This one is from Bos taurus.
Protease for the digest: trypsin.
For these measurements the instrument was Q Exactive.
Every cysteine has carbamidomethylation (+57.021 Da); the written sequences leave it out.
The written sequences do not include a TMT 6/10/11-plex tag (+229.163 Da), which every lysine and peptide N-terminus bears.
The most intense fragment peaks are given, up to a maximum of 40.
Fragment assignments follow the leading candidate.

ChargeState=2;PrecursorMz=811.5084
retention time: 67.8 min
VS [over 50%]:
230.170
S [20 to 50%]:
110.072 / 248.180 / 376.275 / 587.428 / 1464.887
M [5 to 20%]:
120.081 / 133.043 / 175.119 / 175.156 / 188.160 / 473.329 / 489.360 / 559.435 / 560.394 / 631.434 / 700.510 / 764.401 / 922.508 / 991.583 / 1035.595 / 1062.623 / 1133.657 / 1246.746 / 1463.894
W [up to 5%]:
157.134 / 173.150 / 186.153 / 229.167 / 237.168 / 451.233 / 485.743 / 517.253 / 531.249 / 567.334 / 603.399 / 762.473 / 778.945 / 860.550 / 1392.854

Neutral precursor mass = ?
The m/z less the proton mass (1.00728), all multiplied by 2, is 1621.002 Da.

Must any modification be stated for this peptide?
No.

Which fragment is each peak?
376.28 y1 +K | 489.36 y2 +L | 560.39 y3 +A | 631.43 y4 +A | 762.47 y5 +M | 922.51 y6 +C | 1035.60 y7 +L | 587.43 b1 +K | 700.51 b2 +L | 860.55 b3 +C | 991.58 b4 +M | 1062.62 b5 +A | 1133.66 b6 +A | 567.33 b6++ | 1246.75 b7 +L | 559.44 a1 | 133.04 immonium C(cam) | 230.17 tag ion

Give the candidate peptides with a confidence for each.
1. KLCMAALK (prob. 99%)